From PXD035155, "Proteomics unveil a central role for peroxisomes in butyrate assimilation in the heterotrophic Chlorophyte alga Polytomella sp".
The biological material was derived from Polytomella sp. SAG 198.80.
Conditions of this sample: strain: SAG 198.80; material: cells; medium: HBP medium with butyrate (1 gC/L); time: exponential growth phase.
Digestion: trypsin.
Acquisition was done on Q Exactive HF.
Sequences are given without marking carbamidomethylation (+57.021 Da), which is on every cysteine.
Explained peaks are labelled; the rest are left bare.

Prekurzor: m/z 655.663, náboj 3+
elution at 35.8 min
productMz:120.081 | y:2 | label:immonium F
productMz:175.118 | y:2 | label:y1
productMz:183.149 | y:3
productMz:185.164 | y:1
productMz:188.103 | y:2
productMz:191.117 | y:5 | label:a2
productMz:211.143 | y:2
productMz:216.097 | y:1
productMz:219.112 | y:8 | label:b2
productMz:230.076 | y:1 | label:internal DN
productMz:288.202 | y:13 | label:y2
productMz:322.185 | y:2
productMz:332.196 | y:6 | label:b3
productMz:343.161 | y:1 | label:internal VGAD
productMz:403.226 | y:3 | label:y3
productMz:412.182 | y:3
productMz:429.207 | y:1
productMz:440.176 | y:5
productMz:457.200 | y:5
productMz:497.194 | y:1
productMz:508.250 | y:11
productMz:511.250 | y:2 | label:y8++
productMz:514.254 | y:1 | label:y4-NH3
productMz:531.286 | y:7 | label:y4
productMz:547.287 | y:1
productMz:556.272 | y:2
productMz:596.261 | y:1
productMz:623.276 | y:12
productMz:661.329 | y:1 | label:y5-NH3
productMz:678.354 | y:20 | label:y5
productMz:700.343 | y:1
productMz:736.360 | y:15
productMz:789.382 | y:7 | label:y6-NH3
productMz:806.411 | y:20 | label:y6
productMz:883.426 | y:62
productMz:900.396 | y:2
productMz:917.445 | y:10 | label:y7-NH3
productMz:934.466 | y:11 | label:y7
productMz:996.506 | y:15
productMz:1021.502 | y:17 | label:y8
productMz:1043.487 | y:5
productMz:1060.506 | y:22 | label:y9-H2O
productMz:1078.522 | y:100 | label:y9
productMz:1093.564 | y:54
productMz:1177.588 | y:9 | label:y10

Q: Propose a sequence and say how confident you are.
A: AFIVGADNVGSQQFQDIR
Certainty: firm
Not ruled out: none in contention
Probable co-eluting peptide: NTPIFIDGEFR/2 at m/z 654.83, with 216.097 is b2, 322.185 is y2, 508.250 is y4, 623.276 is y5, 736.360 is y6, 883.426 is y7, 996.506 is y8, 1093.564 is y9